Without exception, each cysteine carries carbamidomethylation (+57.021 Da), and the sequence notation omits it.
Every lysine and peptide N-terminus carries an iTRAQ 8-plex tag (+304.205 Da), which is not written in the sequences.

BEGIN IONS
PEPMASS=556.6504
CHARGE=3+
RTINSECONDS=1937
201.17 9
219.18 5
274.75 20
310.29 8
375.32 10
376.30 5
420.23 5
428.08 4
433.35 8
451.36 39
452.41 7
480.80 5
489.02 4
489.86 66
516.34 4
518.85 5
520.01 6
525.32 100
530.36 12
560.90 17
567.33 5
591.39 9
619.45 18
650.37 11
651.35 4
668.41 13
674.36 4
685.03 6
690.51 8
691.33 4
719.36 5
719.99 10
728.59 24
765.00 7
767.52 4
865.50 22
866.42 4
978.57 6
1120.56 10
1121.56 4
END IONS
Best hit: AGSDTELAAPK (almost certain)
PTMs: only the fixed ones | Monoisotopic mass: 1666.9351 Da | Share of listed intensity explained: 69% | Bond coverage: 6 of 10 | Source protein: Fatty acid synthase (Fasn, P12785) | Protein positions: 2189-2199
Peak assignments: y1 451.36; y2²⁺ 274.75; y3 619.45; y3²⁺ 310.29; y4 690.51; b1 376.30; b6 865.50; b7 978.57; b7²⁺ 489.86; b8²⁺ 525.32; b9 1120.56; b9²⁺ 560.90; y2-H2O 530.36; b7-H2O²⁺ 480.80; b8-H2O²⁺ 516.34; y1 isotope 452.41; y4 isotope 691.33; b6 isotope 866.42; b9 isotope 1121.56

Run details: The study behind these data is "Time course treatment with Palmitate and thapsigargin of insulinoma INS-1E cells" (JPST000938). Species sampled: Rattus rattus. Experimental condition: material: INS-1E insulinoma cells; strain: INS-1E. Enzyme used for proteolysis: trypsin. Acquisition: CID on LTQ Orbitrap Velos. Fragment tolerance: 0.5 m/z.